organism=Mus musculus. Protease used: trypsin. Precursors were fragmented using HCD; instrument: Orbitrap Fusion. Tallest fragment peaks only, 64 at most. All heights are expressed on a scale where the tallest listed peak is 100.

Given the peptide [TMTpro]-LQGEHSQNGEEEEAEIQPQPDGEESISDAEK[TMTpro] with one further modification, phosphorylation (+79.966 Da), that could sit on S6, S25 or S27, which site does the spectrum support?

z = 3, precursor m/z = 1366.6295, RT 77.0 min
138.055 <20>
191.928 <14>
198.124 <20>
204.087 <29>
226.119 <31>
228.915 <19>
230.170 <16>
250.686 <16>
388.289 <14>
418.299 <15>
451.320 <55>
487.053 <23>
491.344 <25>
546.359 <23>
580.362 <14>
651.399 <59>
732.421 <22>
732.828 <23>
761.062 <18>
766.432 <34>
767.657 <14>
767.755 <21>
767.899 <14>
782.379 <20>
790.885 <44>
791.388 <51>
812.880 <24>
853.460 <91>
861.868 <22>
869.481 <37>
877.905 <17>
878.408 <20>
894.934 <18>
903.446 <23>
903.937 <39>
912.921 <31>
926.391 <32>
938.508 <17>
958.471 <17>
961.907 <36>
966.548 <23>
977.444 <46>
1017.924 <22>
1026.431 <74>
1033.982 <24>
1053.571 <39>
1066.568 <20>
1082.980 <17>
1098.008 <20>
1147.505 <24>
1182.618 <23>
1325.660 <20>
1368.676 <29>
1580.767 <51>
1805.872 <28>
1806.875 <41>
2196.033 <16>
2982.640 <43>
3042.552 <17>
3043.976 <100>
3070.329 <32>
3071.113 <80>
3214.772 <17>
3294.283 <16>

Compatible with y12²⁺ at 790.885, b15²⁺ at 1026.431 and y12 at 1580.767: S6. Not compatible: S25. y5 at 853.460, b15²⁺ at 1026.431 and y12 at 1580.767 will fit S6 but will not fit S27. The site is S6: [TMTpro]-LQGEHS[Phospho]QNGEEEEAEIQPQPDGEESISDAEK[TMTpro].

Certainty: firm
Peak assignments: 198.12 internal QP-CO | 226.12 internal QP | 418.30 b1 | 451.32 y1 | 546.36 b2 | 580.36 y2 | 651.40 y3 | 732.42 b4 | 732.83 b10²⁺ | 766.43 y4 | 782.38 y12-NH3²⁺ | 790.89 y12²⁺ | 791.39 y12²⁺ M+1 | 812.88 b12-H3PO4²⁺ | 853.46 y5 | 861.87 b12²⁺ | 869.48 b5 | 894.93 y14-NH3²⁺ | 903.45 y14²⁺ | 912.92 b14-H3PO4²⁺ | 926.39 b13²⁺ | 938.51 b6-H3PO4 | 958.47 y15-H2O²⁺ | 961.91 b14²⁺ | 966.55 y6 | 977.44 b15-H3PO4²⁺ | 1017.92 b15-NH3²⁺ | 1026.43 b15²⁺ | 1033.98 b16-H3PO4²⁺ | 1053.57 y7 | 1066.57 b7-H3PO4 | 1082.98 b16²⁺ | 1098.01 b17-H3PO4²⁺ | 1147.51 b7-NH3 | 1182.62 y8 | 1368.68 y10 | 1580.77 y12 | 1805.87 y14 | 1806.88 y14 M+1